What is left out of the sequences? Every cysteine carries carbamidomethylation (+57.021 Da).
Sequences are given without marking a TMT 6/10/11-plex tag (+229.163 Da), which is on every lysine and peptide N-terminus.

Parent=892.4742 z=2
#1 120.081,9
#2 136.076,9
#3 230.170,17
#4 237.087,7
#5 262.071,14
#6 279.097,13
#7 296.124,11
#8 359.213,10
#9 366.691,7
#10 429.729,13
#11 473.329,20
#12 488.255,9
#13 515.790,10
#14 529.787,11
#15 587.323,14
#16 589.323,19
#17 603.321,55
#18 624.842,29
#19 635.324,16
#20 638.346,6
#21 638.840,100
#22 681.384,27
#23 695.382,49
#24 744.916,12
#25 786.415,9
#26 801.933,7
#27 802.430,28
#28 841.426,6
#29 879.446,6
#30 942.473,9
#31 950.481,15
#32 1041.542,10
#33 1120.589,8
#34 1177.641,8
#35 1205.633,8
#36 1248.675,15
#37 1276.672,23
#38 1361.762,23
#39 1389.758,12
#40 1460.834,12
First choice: ELDRDTVFALVNY
Confidence: high
Other possibilities: none in contention
Theoretical neutral mass: 1782.9355 Da | Precursor mass error: -0.9 ppm | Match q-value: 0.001 | Protein: Alpha-1-antitrypsin (SERPINA1, P01009) | Protein's organism: Homo sapiens | Peptide ends: one end was not made by the enzyme | Residues the ladder does not order: L2-D3, R4-V7
Assigned peaks:
- b9^2+, 638.84
- b8^2+, 603.32
- b10^2+, 695.38
- b9, 1276.67
- a10, 1361.76
- whole tag, 230.17
- a9, 1248.68
- b3, 587.32
- y2-NH3, 279.10
- b10, 1389.76
- b11^2+, 744.92
- y2, 296.12
- b7^2+, 529.79
- b1, 359.21
- imm F, 120.08
- b6-NH3, 942.47
- imm Y, 136.08
- b8, 1205.63
- a8, 1177.64
- b12^2+, 801.93
- b5-NH3, 841.43

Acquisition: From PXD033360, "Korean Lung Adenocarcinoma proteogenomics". Sample species: Homo sapiens. Sample conditions: material: lung tissue; clinical group: never-smoker lung adenocarcinoma without EGFR or ALK alteration; extract: tryptic peptides, high-pH reversed-phase fraction, global proteome; fraction: 14. Cleaved with trypsin. The peptide ions were fragmented by HCD; the mass spectrometer was Q Exactive.